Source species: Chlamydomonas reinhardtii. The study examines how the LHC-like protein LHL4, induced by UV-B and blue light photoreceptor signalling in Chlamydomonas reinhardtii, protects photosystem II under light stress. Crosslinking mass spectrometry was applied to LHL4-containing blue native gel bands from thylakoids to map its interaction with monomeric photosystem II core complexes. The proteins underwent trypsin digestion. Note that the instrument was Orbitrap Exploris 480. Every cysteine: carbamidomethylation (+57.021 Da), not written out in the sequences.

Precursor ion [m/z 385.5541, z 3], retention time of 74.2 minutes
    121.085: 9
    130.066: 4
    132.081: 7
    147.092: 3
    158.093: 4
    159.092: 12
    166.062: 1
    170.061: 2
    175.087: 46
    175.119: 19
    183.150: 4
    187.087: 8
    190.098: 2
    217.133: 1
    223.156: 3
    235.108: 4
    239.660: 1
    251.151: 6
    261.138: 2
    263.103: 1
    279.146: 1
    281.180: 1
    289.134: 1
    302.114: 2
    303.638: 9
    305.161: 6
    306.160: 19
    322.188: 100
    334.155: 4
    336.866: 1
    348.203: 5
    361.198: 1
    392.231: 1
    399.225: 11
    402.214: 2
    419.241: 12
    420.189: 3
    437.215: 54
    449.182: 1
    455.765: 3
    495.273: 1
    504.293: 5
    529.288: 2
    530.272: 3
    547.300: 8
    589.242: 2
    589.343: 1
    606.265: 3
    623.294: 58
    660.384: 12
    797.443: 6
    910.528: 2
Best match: FPLHIQPFR (confidence 99%)
Formula: C57H83N15O11
Monoisotopic mass: 1153.6396 Da
Error: +0.7 ppm
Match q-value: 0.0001
Source protein: 15-cis-phytoene synthase (PSY, Q6J214)
Observed mass: 1153.640 Da
Assigned peaks:
322.19: y2
175.12: y1
660.38: y5
419.24: y3
399.23: y6++
547.30: y4
305.16: y2-NH3
797.44: y6
251.15: internal LH
504.29: y8++
348.20: internal PLH
158.09: y1-NH3
223.16: internal LH-CO
455.77: y7++
530.27: y4-NH3
910.53: y7
402.21: y3-NH3
529.29: y4-H2O
217.13: a2
589.34: internal PLHIQ
495.27: b4